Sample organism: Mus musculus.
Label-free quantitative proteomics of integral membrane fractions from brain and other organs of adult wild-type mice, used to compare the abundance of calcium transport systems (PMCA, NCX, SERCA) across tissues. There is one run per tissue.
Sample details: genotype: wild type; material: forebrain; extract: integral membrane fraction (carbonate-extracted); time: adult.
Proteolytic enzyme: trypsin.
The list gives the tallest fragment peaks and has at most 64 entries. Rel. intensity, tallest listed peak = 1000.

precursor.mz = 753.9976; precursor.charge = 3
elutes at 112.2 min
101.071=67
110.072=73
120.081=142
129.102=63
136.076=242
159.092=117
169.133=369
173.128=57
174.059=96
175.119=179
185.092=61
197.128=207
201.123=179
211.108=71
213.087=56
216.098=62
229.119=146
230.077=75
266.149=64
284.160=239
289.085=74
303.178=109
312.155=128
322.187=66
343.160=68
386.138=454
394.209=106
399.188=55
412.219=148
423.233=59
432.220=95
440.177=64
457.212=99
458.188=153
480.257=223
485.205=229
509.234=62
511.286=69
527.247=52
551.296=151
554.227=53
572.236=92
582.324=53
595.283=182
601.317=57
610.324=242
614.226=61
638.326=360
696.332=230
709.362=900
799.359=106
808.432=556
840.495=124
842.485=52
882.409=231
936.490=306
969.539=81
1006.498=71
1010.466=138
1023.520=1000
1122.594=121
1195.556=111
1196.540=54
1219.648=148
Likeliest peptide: (fo)-TVNDLEDSYGQQWTYEQR - 80% / T(fo)VNDLEDSYGQQWTYEQR - 10% / something unlisted - 10%
Organism: Mus musculus; Observed mass: 2258.971 Da
Annotation under the best match:
175.119  y1 +R
303.178  y2 +Q
432.220  y3 +E
595.283  y4 +Y
696.332  y5 +T
882.409  y6 +W
1010.466  y7 +Q
1195.556  y9 +GQ
229.119  b2 +(fo)-TV
343.160  b3 +N
458.188  b4 +D
211.108  b2-H2O
440.177  b4-H2O
201.123  a2
101.071  Imm-Q
136.076  Imm-Y
159.092  Imm-W